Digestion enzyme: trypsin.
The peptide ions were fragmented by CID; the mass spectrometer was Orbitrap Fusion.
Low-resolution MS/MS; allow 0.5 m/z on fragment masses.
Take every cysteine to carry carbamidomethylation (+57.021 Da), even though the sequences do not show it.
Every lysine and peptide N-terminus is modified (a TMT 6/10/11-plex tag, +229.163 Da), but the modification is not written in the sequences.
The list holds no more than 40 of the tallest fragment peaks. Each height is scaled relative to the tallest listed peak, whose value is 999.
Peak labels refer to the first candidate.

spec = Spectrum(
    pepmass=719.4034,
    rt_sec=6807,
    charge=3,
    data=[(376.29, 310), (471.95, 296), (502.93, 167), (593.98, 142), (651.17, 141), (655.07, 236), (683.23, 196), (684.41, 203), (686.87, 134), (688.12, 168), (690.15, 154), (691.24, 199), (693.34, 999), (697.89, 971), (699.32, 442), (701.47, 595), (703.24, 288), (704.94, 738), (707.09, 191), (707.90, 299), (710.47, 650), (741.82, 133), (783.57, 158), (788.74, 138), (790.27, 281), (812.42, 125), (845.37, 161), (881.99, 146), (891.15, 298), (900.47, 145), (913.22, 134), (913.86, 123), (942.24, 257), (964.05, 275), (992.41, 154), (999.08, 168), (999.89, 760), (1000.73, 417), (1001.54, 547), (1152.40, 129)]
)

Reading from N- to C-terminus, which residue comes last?
Lysine (K)

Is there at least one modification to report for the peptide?
No modification to report.

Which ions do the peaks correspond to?
376.29 [y1 +K]; 691.24 [y3 +WE]; 845.37 [y5 +PG]; 942.24 [y6 +P]; 471.95 [y6²⁺]; 1152.40 [y8 +PL]; 655.07 [y9²⁺ +R]; 812.42 [y11²⁺ +WE]; 913.22 [y13²⁺ +TT]; 502.93 [b6²⁺]; 704.94 [b10²⁺]; 891.15 [b13²⁺ +GWE]; 710.47 [y10-H2O²⁺]; 881.99 [b13-H2O²⁺]

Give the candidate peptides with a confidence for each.
TTTWERPLPPGWEK (0.99)

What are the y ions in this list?
y1, y3, y5, y6, y8, y9, y11 and y13.

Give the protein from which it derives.
NEDD4-like E3 ubiquitin-protein ligase WWP2 (WWP2, O00308), residues 325 to 338.